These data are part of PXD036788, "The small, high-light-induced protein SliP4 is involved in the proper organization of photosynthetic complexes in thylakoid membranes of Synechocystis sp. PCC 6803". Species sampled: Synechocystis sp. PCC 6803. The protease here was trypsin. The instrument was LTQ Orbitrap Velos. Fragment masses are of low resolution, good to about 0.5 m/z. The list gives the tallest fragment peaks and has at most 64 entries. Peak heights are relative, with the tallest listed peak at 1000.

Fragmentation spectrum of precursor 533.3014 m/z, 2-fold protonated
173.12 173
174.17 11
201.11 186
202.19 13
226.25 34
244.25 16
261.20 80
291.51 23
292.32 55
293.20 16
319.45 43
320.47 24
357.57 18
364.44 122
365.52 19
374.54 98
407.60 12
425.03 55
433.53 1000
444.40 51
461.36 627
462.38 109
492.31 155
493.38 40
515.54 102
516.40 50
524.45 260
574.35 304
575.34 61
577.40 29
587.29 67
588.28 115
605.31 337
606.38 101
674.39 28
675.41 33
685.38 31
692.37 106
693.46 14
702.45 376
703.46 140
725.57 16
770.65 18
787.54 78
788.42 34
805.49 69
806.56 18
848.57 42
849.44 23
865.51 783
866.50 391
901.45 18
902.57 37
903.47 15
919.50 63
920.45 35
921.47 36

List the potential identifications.
SLYQLSLNK (0.99)

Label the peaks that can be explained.
173.12 a2
201.11 b2
261.20 y2
433.53 y7 2+
461.36 y4
462.38 y4 M+1
492.31 b4
493.38 b4 M+1
524.45 p-H2O 2+
574.35 y5
575.34 y5 M+1
577.40 a5
587.29 b5-H2O
588.28 b5-NH3
605.31 b5
606.38 b5 M+1
674.39 b6-H2O
675.41 b6-NH3
685.38 y6-NH3
692.37 b6
693.46 b6 M+1
702.45 y6
703.46 y6 M+1
787.54 b7-H2O
805.49 b7
806.56 b7 M+1
848.57 y7-NH3
849.44 y7-NH3 M+1
865.51 y7
866.50 y7 M+1
902.57 b8-NH3
903.47 b8-NH3 M+1
919.50 b8
920.45 b8 M+1

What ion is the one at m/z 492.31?
m/z 492.31, ion b4, the first 4 residues (SLYQ), charge 1+.

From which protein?
NAD(P)H-quinone oxidoreductase chain 5 (ndhF, Q55429), residues 596 to 604.

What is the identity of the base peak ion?
The peak at m/z 433.53 belongs to y7 2+, i.e. the last 7 residues (YQLSLNK), charge 2+.

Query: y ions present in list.
y2, y4, y5, y6 and y7.